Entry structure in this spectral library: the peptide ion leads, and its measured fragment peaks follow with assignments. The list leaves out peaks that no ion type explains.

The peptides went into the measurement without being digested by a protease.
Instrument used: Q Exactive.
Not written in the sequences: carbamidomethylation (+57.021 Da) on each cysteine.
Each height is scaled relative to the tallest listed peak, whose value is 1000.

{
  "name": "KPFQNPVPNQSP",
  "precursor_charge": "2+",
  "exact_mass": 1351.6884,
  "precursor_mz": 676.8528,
  "mz_array": [185.0925, 198.0878, 203.1028, 212.1030, 216.0982, 226.1545, 243.1091, 330.1412, 340.1621, 355.2137, 373.1865, 373.2237, 427.1938, 439.2333, 487.2312, 501.2823, 524.2443, 542.2587, 575.8053, 598.2982, 615.3252, 683.3527, 783.4518, 793.4376, 794.4206, 811.4464, 1022.5456, 1150.5999, 1237.6359],
  "intensity_array": [19, 14, 229, 142, 33, 27, 37, 20, 260, 35, 62, 19, 279, 20, 60, 27, 24, 95, 35, 77, 150, 26, 100, 25, 62, 1000, 149, 82, 62],
  "ion": ["y2-H2O", "internal-QS-H2O", "y2", "internal-NP", "internal-QS", "b2", "internal-QN", "internal-NQS", "internal-QNP", "b3-H2O", "internal-PFQ", "b3", "y4-H2O", "internal-QNPV", "internal-PFQN", "b4", "y5-H2O", "y5", "b10^2", "b5-NH3", "b5", "internal-PFQNPV", "a7", "b7-H2O", "b7-NH3", "b7", "b9", "b10", "b11"]
}
P(correct): 99%

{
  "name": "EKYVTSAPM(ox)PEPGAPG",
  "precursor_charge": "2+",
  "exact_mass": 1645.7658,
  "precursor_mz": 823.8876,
  "mz_array": [155.0818, 173.0924, 226.1187, 240.1345, 244.1293, 245.0957, 258.1448, 324.1554, 374.1400, 381.1766, 398.2043, 421.2076, 452.2149, 471.1910, 502.2670, 512.2512, 520.2765, 621.3238, 624.2978, 761.3842, 779.3969, 868.3893, 959.4884, 1005.4776, 1023.4808, 1185.5835, 1231.5746, 1249.5814, 1410.6868, 1456.6813, 1474.6860],
  "intensity_array": [115, 1000, 223, 92, 62, 143, 65, 18, 13, 22, 351, 41, 138, 142, 25, 16, 52, 20, 67, 76, 101, 54, 20, 24, 74, 26, 47, 70, 53, 24, 65],
  "ion": ["y2-H2O", "y2", "y3-H2O", "b2-H2O", "y3", "internal-PM(ox)", "b2", "internal-PEP", "internal-M(ox)PE", "internal-PEPG", "y5", "b3", "internal-PEPGA", "internal-PM(ox)PE", "b4-H2O", "b9^2", "b4", "b5", "y7", "b7-H2O", "b7", "y9", "b9-CH4SO", "b9-H2O", "b9", "b11-CH4SO", "b11-H2O", "b11", "b14-CH4SO", "b14-H2O", "b14"]
}
P(correct): 99%

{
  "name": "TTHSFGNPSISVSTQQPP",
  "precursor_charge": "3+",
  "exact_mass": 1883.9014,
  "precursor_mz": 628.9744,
  "mz_array": [159.1131, 171.0767, 173.1288, 185.0924, 187.1081, 189.0874, 201.1236, 212.1029, 213.1234, 230.1134, 239.1140, 256.1292, 257.1243, 274.1393, 281.1243, 299.1350, 317.1461, 322.1513, 323.1709, 340.1621, 358.1725, 409.1835, 421.6928, 427.1935, 445.2031, 456.2047, 465.2098, 565.2697, 574.2635, 717.3312, 727.3164, 745.3269, 911.4015, 929.4126, 1024.4866, 1042.4957, 1111.5179, 1129.5272, 1210.5813],
  "intensity_array": [59, 18, 49, 77, 60, 18, 41, 14, 1000, 71, 56, 36, 91, 15, 14, 36, 45, 14, 43, 43, 47, 46, 59, 77, 36, 93, 53, 19, 48, 15, 78, 370, 138, 84, 35, 45, 90, 34, 15],
  "ion": ["internal-SV-CO", "internal-ST-H2O", "internal-SI-CO", "b2-H2O", "internal-SV", "internal-ST", "internal-SI", "internal-NP", "y2", "internal-TQ", "internal-TH", "internal-SVS-H2O", "internal-QQ", "internal-SVS", "internal-NPS-H2O", "internal-NPS", "internal-STQ", "b3-H2O", "y3-H2O", "b3", "internal-TQQ", "b4-H2O", "b8^2", "b4", "internal-STQQ", "b9-H2O^2", "b9^2", "b11^2", "b5", "a7", "b7-H2O", "b7", "b9-H2O", "b9", "b10-H2O", "b10", "b11-H2O", "b11", "b12-H2O"]
}
P(correct): 99%

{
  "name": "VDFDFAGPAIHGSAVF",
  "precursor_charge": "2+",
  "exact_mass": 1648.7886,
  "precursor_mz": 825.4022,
  "mz_array": [166.0866, 169.0975, 187.1082, 195.0875, 215.1025, 235.1079, 263.1031, 334.1408, 353.1575, 362.1719, 378.1306, 410.1714, 476.2613, 477.1981, 617.3053, 898.4776, 955.5000, 1026.5363, 1173.6057],
  "intensity_array": [95, 231, 223, 118, 431, 456, 833, 355, 131, 135, 856, 148, 203, 454, 837, 520, 1000, 640, 392],
  "ion": ["y1", "internal-PA", "a2", "internal-HG", "b2", "internal-DF-CO", "internal-DF", "internal-DFA", "internal-HGSA", "b3", "internal-DFD", "internal-FDF", "internal-PAIHG", "b4", "y6", "y9", "y10", "y11", "y12"]
}
P(correct): 99%

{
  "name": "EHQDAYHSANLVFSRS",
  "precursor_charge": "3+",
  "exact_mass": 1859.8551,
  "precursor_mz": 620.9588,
  "mz_array": [187.0717, 225.0981, 239.1137, 244.0932, 249.0985, 266.1246, 267.1090, 273.1201, 315.1302, 349.1847, 377.1569, 395.1685, 410.1786, 432.1759, 475.6914, 484.6972, 492.1841, 496.2518, 510.1919, 550.2862, 563.2201, 568.2310, 577.2353, 581.2289, 595.3205, 614.9553, 633.7789, 708.4044, 726.2824, 733.8545, 744.2957, 788.8773, 797.8823, 805.4215, 822.4487, 893.4843, 962.5073, 980.5177, 1117.5758],
  "intensity_array": [93, 98, 115, 90, 935, 52, 658, 38, 125, 170, 135, 94, 51, 127, 221, 57, 239, 649, 39, 152, 280, 238, 97, 53, 755, 160, 39, 329, 191, 41, 273, 191, 151, 40, 667, 595, 110, 1000, 161],
  "ion": ["internal-DA", "internal-HS", "a2", "internal-QD", "b2-H2O", "internal-HQ", "b2", "internal-SAN", "internal-QDA", "y3", "b3-H2O", "b3", "internal-HSAN", "b7-H2O^2", "b8-H2O^2", "b8^2", "b4-H2O", "y4", "b4", "y10-H2O^2", "b5-H2O", "b10-H2O^2", "b10^2", "b5", "y5", "parent-H2O^3", "b11^2", "y6", "b6-H2O", "y13^2", "b6", "y14-H2O^2", "y14^2", "y7-NH3", "y7", "y8", "y9-H2O", "y9", "y10"]
}
P(correct): 99%